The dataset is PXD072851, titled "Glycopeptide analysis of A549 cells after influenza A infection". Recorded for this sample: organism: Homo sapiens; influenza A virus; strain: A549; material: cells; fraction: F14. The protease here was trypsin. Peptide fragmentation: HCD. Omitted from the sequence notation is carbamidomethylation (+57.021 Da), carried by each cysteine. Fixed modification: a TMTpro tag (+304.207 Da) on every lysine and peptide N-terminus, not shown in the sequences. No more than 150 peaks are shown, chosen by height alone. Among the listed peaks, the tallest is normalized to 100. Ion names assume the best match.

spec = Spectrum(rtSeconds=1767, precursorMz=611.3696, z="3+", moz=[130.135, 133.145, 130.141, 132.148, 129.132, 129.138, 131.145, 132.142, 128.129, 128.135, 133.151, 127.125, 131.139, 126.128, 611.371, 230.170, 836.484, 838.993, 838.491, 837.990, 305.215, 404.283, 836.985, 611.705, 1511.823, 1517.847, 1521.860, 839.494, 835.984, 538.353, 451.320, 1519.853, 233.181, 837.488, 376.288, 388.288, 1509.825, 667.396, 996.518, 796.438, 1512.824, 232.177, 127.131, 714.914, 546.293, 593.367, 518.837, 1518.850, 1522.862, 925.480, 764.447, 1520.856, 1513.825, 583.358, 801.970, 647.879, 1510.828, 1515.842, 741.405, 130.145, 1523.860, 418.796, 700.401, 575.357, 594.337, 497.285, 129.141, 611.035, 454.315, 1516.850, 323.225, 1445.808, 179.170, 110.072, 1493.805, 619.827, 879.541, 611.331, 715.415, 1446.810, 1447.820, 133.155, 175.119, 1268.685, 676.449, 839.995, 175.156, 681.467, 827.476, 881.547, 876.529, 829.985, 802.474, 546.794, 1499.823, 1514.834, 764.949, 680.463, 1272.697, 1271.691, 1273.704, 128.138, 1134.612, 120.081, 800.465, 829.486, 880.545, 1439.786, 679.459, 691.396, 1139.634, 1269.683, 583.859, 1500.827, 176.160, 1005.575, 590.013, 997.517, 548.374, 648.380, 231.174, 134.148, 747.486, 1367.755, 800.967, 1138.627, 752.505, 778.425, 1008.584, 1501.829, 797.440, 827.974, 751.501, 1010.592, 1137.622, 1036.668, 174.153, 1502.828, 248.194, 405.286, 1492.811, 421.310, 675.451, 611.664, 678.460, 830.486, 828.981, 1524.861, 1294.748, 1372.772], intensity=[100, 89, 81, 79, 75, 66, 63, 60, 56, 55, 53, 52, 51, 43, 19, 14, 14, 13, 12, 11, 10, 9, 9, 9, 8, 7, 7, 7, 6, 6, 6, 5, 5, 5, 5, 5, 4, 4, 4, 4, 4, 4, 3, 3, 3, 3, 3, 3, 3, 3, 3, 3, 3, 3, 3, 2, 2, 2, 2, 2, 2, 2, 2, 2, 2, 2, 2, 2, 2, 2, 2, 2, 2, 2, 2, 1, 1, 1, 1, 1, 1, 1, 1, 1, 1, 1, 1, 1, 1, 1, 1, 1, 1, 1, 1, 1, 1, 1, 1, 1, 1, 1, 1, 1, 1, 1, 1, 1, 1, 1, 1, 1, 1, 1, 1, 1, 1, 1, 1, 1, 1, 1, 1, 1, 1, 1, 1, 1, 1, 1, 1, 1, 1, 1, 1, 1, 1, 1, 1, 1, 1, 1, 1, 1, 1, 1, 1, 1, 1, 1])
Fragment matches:
y1: 451.320
y2: 538.353
y3: 667.396
y4: 796.438
y5: 925.480
y6: 996.518
y7++: 714.914
b1: 404.283
b2++: 418.796
b3++: 454.315
b4: 1036.668
b4++: 518.837
b5++: 583.358
b6: 1294.748
b6++: 647.879
b7++: 691.396
y4-H2O: 778.425
a1: 376.288
parent+++: 611.371
cleaved tag: 305.215
tag reporter: 126.128
tag reporter: 127.125
tag reporter: 127.131
tag reporter: 128.129
tag reporter: 128.135
tag reporter: 128.138
tag reporter: 129.132
tag reporter: 129.138
tag reporter: 129.141
tag reporter: 130.135
tag reporter: 130.141
tag reporter: 130.145
tag reporter: 131.139
tag reporter: 131.145
tag reporter: 132.142
tag reporter: 132.148
tag reporter: 133.145
tag reporter: 133.151
tag reporter: 133.155
tag reporter: 134.148
b1 iso1: 405.286
b5++ iso1: 583.859
parent+++ iso1: 611.705
b6++ iso1: 648.380
y7++ iso1: 715.415
y4 iso1: 797.440
y6 iso1: 997.517
Sequence: VKAEEESK (confident, 99%)
Formula: C62[13C]21H141N13[15N]6O25 | Precursor mass error: -0.2 ppm | Organism: Homo sapiens | Precursor neutral mass: 1831.087 Da